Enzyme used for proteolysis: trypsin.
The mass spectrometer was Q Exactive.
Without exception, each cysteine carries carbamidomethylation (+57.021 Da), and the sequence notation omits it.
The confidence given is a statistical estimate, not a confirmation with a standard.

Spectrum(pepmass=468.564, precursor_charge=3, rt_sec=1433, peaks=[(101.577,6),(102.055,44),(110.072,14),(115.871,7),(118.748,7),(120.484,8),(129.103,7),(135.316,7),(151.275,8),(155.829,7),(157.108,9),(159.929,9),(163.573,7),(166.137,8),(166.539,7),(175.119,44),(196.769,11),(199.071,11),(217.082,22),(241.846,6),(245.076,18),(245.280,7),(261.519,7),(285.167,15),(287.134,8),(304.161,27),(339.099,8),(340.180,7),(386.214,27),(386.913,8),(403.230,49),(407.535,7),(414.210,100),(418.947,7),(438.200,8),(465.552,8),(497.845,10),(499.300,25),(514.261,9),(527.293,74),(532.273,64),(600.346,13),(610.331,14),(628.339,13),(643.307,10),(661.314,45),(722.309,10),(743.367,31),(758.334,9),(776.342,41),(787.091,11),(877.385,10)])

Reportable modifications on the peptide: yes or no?
Modifications to report: none.

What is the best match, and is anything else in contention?
1) RAGELTDEEVER - 99%

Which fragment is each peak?
y1 at 175.119, y2 at 304.161, y3 at 403.230, y4 at 532.273, y5 at 661.314, y6 at 776.342, y7 at 877.385, b3 at 285.167, b4 at 414.210, b5 at 527.293, b6 at 628.339, b7 at 743.367, y1-H2O at 157.108, y2-NH3 at 287.134, y4-H2O at 514.261, y5-H2O at 643.307, y6-H2O at 758.334, b6-H2O at 610.331, a4 at 386.214, a5 at 499.300, a6 at 600.346, internal TD-H2O at 199.071, internal TD at 217.082, internal DE at 245.076, imm(E) at 102.055

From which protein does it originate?
Small ribosomal subunit protein uS13 (rps18, A0A8P4GEZ0), residues 55 to 66.